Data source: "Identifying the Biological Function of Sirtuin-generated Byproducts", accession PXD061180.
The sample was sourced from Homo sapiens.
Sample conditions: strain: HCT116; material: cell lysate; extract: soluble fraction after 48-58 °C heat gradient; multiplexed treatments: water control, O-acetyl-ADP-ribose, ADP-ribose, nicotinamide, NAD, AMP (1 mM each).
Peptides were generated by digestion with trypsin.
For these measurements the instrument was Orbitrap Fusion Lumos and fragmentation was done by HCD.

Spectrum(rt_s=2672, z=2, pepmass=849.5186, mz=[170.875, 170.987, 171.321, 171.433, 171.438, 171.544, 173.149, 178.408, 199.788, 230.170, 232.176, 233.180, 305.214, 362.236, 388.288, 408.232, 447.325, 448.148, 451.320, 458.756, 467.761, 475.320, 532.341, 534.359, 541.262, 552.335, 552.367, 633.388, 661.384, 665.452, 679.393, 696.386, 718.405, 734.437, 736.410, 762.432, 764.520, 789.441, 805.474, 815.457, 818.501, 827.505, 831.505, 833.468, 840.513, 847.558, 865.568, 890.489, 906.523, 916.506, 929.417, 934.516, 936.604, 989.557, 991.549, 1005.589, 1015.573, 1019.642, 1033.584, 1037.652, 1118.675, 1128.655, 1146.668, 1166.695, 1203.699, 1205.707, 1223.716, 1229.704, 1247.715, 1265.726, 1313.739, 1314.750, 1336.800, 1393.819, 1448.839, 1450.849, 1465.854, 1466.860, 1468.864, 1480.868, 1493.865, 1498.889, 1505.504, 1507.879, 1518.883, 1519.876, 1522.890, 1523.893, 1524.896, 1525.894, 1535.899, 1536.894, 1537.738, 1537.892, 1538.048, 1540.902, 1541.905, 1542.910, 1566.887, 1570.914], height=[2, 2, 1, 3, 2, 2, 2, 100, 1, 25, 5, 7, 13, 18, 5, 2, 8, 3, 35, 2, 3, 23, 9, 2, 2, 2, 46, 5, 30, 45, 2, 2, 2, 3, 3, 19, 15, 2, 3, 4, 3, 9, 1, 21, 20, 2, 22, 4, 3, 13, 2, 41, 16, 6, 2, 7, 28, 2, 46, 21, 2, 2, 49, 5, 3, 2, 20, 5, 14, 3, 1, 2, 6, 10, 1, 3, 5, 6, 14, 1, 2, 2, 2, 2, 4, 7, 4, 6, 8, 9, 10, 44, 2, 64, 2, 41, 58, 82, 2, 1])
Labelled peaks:
451.320: y1
552.367: y2
665.452: y3
764.520: y4
865.568: y5
936.604: y6
1037.652: y7
1166.695: y8
1223.716: y9
1336.800: y10
362.236: b1
475.320: b2
532.341: b3
661.384: b4
762.432: b5
833.468: b6
934.516: b7
1033.584: b8
1146.668: b9
1247.715: b10
534.359: y2-H2O
847.558: y5-H2O
1019.642: y7-H2O
1205.707: y9-H2O
815.457: b6-H2O
916.506: b7-H2O
1015.573: b8-H2O
1128.655: b9-H2O
1229.704: b10-H2O
447.325: a2
633.388: a4
734.437: a5
805.474: a6
906.523: a7
1005.589: a8
1118.675: a9
840.513: parent-H2O 2+
305.214: whole tag
Possible peptides:
1. [TMTpro]-GLGETATVLTK[TMTpro], 0.99
Molecular formula: C63[13C]14H134N14[15N]4O23; Calculated monoisotopic mass: 1697.0220 Da; Precursor error: +0.4 ppm; Share of listed intensity explained: 51%; Backbone bonds with an ion: 10 of 10; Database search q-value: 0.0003; From protein: DDB1- and CUL4-associated factor 1 (DCAF1, Q9Y4B6); Protein positions: 862-872; Measured neutral mass: 1697.023 Da